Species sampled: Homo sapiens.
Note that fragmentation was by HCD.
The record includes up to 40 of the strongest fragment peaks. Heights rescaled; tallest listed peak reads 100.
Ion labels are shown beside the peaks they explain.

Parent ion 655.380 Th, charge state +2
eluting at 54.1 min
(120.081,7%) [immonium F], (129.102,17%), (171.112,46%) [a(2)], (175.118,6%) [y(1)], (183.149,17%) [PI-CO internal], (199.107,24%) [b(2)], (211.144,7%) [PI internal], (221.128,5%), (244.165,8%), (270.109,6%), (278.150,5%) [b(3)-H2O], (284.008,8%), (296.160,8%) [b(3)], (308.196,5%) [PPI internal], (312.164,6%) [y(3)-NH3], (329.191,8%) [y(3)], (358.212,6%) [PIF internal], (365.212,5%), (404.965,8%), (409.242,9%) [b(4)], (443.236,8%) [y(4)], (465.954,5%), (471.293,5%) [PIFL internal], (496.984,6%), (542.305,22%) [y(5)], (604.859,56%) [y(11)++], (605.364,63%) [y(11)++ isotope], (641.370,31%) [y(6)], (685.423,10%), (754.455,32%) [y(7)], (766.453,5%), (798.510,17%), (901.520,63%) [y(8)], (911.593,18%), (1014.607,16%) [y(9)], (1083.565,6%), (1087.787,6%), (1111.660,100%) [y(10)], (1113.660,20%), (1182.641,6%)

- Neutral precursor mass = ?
  1308.745 Da. Working: subtract the proton mass 1.00728 from the m/z, then multiply by 2.

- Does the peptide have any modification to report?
  No, nothing to report.

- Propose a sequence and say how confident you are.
  TPPIFLVVNPGR
Match confidence: firm, 99%
Runners-up: nothing close

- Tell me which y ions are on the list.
  y1, y3, y4, y5, y6, y7, y8, y9, y10 and y11.